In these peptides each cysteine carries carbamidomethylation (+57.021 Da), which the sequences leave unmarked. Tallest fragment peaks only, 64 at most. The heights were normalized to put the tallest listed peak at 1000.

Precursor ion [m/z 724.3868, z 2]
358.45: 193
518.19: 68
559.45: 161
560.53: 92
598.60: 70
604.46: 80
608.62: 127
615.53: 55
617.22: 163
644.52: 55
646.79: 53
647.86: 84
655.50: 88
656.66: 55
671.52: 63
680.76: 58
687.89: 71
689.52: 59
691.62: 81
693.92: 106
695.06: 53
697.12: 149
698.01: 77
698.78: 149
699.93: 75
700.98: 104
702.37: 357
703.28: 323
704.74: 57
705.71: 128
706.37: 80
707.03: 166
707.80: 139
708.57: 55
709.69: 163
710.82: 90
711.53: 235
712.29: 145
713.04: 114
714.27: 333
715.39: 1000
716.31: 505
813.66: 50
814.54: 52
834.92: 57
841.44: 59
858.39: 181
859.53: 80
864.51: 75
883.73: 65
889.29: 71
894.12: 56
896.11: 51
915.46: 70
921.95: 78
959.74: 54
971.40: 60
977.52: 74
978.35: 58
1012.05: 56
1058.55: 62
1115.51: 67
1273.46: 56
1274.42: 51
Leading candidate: GGTPSAFDRILASR (90%)
Theoretical neutral mass: 1446.7579 Da
Share of listed intensity explained: 9%
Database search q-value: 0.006
From protein: ATP-dependent 6-phosphofructokinase, platelet type (Pfkp, Q9WUA3)
Protein positions: 310-323
Species: Mus musculus
Precursor neutral mass: 1446.759 Da
Marked peaks: 617.22 is y11++, 559.45 is y5, 977.52 is y8, 889.29 is b9, 1115.51 is b11, 978.35 is y8 isotope, 1273.46 is b13, 1274.42 is b13 isotope

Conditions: The sample was taken from Mus musculus. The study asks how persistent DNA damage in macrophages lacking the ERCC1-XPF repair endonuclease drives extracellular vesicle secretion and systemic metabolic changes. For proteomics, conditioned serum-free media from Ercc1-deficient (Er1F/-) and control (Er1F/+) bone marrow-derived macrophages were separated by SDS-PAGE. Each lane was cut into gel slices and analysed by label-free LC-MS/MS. The sample: run type: fraction series; material: bone marrow-derived macrophage conditioned medium; medium: serum-free medium; time: 24 hours culture; extract: SDS-PAGE gel slices, in-gel trypsin digest. Digestion was done with trypsin. MS instrument: LTQ Orbitrap. MS2 resolution: low (0.5 m/z tolerance).